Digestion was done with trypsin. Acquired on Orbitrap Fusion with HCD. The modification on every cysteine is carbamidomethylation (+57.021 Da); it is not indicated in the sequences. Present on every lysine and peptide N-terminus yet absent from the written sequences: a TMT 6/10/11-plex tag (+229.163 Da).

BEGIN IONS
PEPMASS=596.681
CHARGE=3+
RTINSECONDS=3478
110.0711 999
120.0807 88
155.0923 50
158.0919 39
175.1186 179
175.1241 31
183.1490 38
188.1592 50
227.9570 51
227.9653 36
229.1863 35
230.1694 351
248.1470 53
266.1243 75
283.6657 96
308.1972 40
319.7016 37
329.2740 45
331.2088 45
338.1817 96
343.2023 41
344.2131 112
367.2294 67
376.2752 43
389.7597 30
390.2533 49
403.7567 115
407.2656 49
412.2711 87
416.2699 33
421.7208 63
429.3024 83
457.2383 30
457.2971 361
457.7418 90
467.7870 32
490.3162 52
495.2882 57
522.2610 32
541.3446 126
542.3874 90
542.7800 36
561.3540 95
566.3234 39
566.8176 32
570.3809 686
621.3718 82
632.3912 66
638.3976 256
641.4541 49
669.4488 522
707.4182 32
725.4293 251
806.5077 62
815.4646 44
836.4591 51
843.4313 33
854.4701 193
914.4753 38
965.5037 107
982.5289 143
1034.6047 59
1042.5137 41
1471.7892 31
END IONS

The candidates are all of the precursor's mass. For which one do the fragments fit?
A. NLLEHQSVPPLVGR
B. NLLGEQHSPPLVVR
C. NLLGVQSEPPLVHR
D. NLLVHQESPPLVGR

The peptide is NLLVHQESPPLVGR (D).

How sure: 99%
What each peak is: 175.1186 y(1)+; 331.2088 y(3)+; 541.3446 y(5)+; 638.3976 y(6)+; 319.7016 y(6)++; 725.4293 y(7)+; 854.4701 y(8)+; 982.5289 y(9)+; 344.2131 b(1)+; 457.2971 b(2)+; 570.3809 b(3)+; 669.4488 b(4)+; 806.5077 b(5)+; 403.7567 b(5)++; 467.7870 b(6)++; 158.0919 y(1)-NH3+; 621.3718 y(6)-NH3+; 707.4182 y(7)-H2O+; 836.4591 y(8)-H2O+; 965.5037 y(9)-NH3+; 566.8176 b(8)-H2O++; 429.3024 a(2)+; 542.3874 a(3)+; 641.4541 a(4)+; 266.1243 HQ internal; 308.1972 PPL internal; 407.2656 PPLV internal; 110.0711 imm H; 230.1694 whole tag